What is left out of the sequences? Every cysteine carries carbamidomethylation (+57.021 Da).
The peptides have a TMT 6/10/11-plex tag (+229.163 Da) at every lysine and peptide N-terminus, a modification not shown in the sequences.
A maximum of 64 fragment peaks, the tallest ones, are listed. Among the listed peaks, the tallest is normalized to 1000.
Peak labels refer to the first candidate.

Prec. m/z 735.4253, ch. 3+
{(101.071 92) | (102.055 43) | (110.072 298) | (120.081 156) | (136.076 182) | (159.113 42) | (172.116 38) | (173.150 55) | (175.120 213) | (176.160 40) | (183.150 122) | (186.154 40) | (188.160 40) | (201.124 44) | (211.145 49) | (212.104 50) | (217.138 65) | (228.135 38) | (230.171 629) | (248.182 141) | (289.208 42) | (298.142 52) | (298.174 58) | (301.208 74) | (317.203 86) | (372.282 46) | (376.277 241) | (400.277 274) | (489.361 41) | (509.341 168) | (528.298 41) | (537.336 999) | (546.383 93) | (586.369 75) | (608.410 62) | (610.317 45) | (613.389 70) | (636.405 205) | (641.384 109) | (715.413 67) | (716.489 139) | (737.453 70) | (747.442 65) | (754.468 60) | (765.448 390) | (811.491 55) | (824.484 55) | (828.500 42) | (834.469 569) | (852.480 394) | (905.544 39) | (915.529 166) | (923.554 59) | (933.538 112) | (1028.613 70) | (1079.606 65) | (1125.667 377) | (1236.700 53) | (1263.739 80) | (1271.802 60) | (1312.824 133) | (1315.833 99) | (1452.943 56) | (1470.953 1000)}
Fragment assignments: y1 175.120; y5 586.369; y6 715.413; y7 828.500; y8 915.529; y9 1028.613; y10 1125.667; y15²⁺ 834.469; b1 301.208; b2 400.277; b3 537.336; b4 636.405; b5 765.448; b6 852.480; b8 1079.606; y11-NH3 1236.700; b5-H2O 747.442; b7-H2O 933.538; a2 372.282; a3 509.341; a4 608.410; a5 737.453; a6 824.484; int. PL-CO 183.150; int. LS 201.124; int. PL 211.145; int. VQ 228.135; immonium Q 101.071; immonium E 102.055; immonium H 110.072; whole tag 230.171
Peptide matches:
1) AVHVESVQPLSLENLALR: 0.99
Modified residues: only the fixed ones; Formula: C95[13C]4H167N26[15N]O29; Monoisotopic mass: 2203.2528 Da; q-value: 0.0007; Source protein: Ran guanine nucleotide release factor (RANGRF, Q9HD47); Position in protein: 79-96; Observed mass: 2203.254 Da; Residues whose order the peaks leave open: V7-Q8, N14-L17

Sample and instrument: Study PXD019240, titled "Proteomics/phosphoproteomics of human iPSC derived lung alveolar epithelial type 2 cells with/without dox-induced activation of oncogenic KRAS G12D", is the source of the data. This sample is of Homo sapiens origin. Experimental condition: strain: iPSC line with NKX2-1 GFP and SFTPC tdTomato reporters; material: iPSC-derived alveolar epithelial type 2 cells; genotype: doxycycline-inducible KRAS G12D in AAVS1; extract: whole proteome; tmt mix: doxycycline vs vehicle. Protease used: trypsin. The spectra were recorded on Q Exactive HF-X. Multiply charged fragments may be listed at their singly charged m/z, since the data were charge-deconvoluted.